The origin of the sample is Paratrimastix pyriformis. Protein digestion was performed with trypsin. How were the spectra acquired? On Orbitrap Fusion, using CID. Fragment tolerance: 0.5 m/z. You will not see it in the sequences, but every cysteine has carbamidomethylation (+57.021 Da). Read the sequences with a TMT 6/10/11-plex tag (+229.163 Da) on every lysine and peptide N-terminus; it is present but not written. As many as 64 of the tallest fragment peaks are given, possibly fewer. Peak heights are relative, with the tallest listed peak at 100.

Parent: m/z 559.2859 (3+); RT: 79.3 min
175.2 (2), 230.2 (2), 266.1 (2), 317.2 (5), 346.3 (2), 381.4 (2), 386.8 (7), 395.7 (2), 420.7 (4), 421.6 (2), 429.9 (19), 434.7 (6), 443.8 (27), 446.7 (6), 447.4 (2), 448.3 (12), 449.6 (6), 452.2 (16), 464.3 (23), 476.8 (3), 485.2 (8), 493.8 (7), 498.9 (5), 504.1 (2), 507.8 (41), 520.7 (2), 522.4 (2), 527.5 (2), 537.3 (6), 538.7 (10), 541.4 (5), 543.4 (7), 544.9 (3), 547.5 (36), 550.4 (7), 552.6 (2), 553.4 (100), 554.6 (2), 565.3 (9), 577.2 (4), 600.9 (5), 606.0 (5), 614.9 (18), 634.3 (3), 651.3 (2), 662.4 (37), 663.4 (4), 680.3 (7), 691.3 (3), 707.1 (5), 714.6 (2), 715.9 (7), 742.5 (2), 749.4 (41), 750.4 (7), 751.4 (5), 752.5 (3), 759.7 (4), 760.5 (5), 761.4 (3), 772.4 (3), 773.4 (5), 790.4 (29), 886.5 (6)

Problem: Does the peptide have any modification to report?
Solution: Negative.

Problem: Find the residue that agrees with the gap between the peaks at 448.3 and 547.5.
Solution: The distance between the peaks is 99.2, which fits the residue mass of valine (V), 99.1.

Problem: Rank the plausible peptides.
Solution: SIFGDHQDVMAAR (confidence 99%)

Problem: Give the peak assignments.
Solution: 175.2 y1+, 395.7 y7++, 443.8 b6++, 448.3 y4+, 464.3 y8++, 507.8 b7++, 547.5 y5+, 550.4 y10++, 553.4 precursor-H2O+++, 565.3 b8++, 614.9 b9++ or y11-H2O++, 634.3 b4+, 662.4 y6+, 663.4 y6+ isotope, 715.9 b11++, 749.4 b5+, 750.4 b5+ isotope, 772.4 y7-H2O+, 790.4 y7+, 886.5 b6+

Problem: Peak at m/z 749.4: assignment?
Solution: mz=749.4; ion=b5+; description=the first 5 residues (SIFGD), charge 1+

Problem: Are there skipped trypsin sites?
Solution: Count: 0.

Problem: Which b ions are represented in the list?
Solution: b4, b5, b6, b7, b8 and b11.